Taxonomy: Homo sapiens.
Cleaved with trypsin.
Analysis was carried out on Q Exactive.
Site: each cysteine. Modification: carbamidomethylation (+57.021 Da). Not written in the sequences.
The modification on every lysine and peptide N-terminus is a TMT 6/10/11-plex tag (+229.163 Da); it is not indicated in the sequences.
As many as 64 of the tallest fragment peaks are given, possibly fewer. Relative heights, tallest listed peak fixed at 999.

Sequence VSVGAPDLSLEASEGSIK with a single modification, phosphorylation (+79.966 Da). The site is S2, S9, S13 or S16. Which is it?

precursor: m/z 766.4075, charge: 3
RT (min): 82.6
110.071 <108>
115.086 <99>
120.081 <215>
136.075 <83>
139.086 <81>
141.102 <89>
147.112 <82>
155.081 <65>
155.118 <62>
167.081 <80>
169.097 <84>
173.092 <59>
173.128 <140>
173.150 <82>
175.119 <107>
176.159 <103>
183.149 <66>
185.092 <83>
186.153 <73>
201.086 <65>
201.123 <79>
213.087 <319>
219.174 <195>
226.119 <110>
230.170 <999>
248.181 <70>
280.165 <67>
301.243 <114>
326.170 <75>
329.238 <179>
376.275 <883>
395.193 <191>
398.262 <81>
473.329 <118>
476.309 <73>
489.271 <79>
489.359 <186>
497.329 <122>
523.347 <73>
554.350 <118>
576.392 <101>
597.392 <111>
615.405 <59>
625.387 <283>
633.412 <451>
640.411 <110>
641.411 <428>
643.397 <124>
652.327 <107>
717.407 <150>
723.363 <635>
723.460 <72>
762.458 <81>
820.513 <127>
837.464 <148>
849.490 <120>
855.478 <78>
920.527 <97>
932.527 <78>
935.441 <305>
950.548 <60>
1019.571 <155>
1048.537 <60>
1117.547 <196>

The location is S2: VS[Phospho]VGAPDLSLEASEGSIK. Placement on S2 fits b4 at 652.327, b5 at 723.363 and b7 at 935.441; placement on S9 does not. Localization to S2 is in line with b5 at 723.363, y6 at 849.490 and b7 at 935.441; localization to S13 is not. Fits S2, not S16: y4 at 633.412, b5 at 723.363 and b7 at 935.441.

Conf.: 99%
Assignments: 141.10 is internal AP-CO | 169.10 is internal AP | 173.09 is internal EA-CO | 173.13 is internal LS-CO | 185.09 is internal PD-CO | 201.09 is internal EA | 201.12 is internal LS | 213.09 is internal PD | 226.12 is internal GAP | 230.17 is whole tag | 301.24 is a1 | 326.17 is internal PDL | 329.24 is b1 | 376.28 is y1 | 398.26 is b2-H3PO4 | 489.36 is y2 | 497.33 is b3-H3PO4 | 554.35 is b4-H3PO4 | 576.39 is y3 | 615.41 is y4-H2O | 625.39 is b5-H3PO4 | 633.41 is y4 | 652.33 is b4 | 723.36 is b5 | 762.46 is y5 | 837.46 is b7-H3PO4 | 849.49 is y6 | 920.53 is y7 | 935.44 is b7 | 950.55 is b8-H3PO4 | 1048.54 is b8 | 1117.55 is b9-H2O